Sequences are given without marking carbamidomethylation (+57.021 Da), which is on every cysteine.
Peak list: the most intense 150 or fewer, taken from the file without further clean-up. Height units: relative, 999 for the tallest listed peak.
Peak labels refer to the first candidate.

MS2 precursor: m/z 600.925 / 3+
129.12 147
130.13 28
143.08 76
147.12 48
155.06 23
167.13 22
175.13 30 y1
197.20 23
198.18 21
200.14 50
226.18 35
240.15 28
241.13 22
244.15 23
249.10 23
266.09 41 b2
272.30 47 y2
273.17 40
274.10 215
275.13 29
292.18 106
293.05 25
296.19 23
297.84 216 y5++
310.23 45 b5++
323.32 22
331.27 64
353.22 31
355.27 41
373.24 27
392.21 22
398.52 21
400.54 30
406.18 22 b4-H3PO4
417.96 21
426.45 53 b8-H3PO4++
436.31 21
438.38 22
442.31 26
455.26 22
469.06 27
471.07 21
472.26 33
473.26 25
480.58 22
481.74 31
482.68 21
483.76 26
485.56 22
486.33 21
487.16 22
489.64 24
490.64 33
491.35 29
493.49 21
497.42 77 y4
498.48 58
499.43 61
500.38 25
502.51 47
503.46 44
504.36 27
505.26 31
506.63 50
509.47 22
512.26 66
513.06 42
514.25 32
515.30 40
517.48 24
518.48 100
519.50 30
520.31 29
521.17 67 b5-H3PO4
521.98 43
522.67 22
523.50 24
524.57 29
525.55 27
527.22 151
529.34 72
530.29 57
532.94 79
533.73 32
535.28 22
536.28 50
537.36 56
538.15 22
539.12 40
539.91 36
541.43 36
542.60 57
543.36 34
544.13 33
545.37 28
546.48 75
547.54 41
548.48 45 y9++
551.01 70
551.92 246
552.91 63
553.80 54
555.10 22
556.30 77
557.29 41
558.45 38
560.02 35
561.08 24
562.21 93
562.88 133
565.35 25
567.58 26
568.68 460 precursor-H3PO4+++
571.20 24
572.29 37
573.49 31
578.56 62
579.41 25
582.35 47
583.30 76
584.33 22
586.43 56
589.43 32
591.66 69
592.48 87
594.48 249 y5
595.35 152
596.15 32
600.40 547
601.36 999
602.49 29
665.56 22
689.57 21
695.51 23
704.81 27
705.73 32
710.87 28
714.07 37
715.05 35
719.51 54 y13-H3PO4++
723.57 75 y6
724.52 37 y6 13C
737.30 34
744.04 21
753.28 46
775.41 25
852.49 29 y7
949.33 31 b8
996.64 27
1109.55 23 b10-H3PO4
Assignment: HQAS(+79.97)DSENEEPPKPR 0.65; else HQASDS(+79.97)ENEEPPKPR 0.30
These differ only in where the modification sits.
From protein: Protein IWS1 homolog (IWS1, Q96ST2)
Protein positions: 193-207
Taxon: Homo sapiens

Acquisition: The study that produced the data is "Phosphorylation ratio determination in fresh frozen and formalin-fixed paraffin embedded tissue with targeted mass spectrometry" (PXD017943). The sample material stems from Homo sapiens. Sample details: material: fresh frozen brain tissue; clinical group: normal brain. The instrument was Orbitrap Fusion Lumos. Expect fragment mass errors of up to 0.5 m/z.